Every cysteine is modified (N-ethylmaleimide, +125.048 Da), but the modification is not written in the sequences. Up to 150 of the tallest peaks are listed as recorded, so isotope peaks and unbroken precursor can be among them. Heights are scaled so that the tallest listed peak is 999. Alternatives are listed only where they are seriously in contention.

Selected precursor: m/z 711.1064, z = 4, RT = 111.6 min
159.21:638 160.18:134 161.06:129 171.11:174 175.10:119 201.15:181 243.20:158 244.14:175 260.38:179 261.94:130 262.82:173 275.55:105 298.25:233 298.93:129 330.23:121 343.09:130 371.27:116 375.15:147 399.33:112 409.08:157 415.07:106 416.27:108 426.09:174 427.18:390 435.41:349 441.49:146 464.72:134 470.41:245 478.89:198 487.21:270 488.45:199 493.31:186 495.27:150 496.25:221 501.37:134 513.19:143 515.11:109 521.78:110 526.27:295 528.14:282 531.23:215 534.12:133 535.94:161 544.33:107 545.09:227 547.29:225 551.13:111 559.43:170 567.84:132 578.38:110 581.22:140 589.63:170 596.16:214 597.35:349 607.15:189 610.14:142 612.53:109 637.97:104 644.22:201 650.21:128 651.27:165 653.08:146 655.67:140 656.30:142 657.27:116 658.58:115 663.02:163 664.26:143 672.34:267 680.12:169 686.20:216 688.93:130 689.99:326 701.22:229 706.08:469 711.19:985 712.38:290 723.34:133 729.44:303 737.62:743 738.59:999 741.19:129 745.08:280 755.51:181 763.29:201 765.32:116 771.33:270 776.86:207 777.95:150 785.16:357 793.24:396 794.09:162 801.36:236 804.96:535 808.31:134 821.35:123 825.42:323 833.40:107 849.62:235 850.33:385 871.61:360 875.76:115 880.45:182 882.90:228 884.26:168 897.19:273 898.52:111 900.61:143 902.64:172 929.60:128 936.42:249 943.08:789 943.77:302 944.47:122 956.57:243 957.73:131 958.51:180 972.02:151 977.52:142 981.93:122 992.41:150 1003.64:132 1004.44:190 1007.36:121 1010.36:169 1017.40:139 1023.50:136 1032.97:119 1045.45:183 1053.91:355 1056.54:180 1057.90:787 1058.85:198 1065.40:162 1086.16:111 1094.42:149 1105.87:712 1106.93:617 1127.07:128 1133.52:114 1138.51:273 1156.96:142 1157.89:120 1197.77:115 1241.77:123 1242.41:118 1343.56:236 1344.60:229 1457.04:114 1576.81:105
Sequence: QDVTSTPCWIEIHLHGPLQWLDK, very high
Chemical formula: C130H193N33O37S
Monoisotopic mass: 2840.3956 Da
Mass error: +0.3 ppm
Intensity explained: 19%
Cleavages seen: 10 of 22
Residues whose order the peaks leave open: Q1-V3, T4-S5, P7-C8, E11-H15, P17-W20, D22-K23
Peak identities: 159.21 is Imm-W, 244.14 is b_2 or y_2-H2O, 261.94 is y_2, 343.09 is b_3, 375.15 is y_3, 427.18 is b_4-NH3, 513.19 is b_5-H2O, 531.23 is b_5, 672.34 is y_11^2 or y_5-NH3, 737.62 is y_17^3, 793.24 is y_13^2, 850.33 is y_14^2, 943.08 is y_15^2, 943.77 is b_15^2, 956.57 is y_8, 957.73 is y_8 13C, 972.02 is b_16^2, 1105.87 is y_17^2

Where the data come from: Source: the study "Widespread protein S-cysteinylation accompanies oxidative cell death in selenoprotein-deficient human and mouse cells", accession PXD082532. Species in the dataset: Homo sapiens and Mus musculus. Experimental condition: extract: in-gel tryptic digest. Peptides were generated by digestion with trypsin. These are HCD spectra acquired on Orbitrap Fusion Lumos. Expect fragment mass errors of up to 0.5 m/z.